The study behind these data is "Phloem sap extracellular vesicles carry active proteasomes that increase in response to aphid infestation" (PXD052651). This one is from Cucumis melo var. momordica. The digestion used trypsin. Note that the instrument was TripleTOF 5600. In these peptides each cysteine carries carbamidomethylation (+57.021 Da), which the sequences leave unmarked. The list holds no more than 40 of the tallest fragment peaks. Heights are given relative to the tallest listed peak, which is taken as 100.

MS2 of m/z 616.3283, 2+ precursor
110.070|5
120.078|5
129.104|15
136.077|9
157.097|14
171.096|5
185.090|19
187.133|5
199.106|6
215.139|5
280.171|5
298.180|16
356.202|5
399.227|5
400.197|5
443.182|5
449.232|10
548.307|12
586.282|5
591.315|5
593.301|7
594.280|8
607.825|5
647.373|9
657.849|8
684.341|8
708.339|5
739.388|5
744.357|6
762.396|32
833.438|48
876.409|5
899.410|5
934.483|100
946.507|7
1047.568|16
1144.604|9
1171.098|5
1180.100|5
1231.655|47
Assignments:
* 449.232 = y_5
* 548.307 = y_6 +V
* 647.373 = y_7 +V
* 762.396 = y_8 +D
* 833.438 = y_9 +A
* 934.483 = y_10 +T
* 1047.568 = y_11 +I
* 1144.604 = y_12 +P
* 185.090 = b_2 +SP
* 298.180 = b_3 +I
* 399.227 = b_4 +T
* 129.104 = y_1-H2O
* 280.171 = b_3-H2O
* 157.097 = a_2
* 607.825 = parent-NH3++
* 1231.655 = parent
* 215.139 = IT internal
Rank 1: SPITADVVSGASK (99%)
Explained intensity: 74%; Cleavages seen: 8 of 12; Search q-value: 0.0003; Precursor neutral mass: 1230.642 Da